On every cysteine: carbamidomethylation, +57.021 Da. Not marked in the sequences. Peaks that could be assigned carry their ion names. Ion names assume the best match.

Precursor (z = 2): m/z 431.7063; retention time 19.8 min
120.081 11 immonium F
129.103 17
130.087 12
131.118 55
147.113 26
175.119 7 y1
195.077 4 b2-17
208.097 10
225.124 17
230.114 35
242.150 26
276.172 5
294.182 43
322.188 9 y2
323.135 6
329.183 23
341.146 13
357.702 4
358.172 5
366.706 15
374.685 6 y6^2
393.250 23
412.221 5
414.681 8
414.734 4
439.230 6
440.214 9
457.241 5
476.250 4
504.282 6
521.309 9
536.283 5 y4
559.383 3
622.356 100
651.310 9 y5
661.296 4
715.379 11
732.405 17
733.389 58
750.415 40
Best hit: NPDDVFR, probability 90%
Precursor mass error: -0.0 ppm
Explained intensity: 8%
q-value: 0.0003
From protein: DnaJ homolog subfamily B member 6 (DNAJB6, O75190)
Protein positions: 95-101
Species: Homo sapiens
Stretches of unproven order: D4-V5

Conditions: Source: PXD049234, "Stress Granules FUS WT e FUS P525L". Species: Homo sapiens. The study characterises the protein content of stress granules in a neural human cell model carrying wild-type FUS or the ALS-linked FUS P525L mutant. Stress granules induced by arsenite were immunoprecipitated through GFP-tagged G3BP1, with beads-only controls, in triplicate. Proteolysis was carried out with trypsin. The measurements used Orbitrap Exploris 480 as the mass spectrometer and HCD for fragmentation.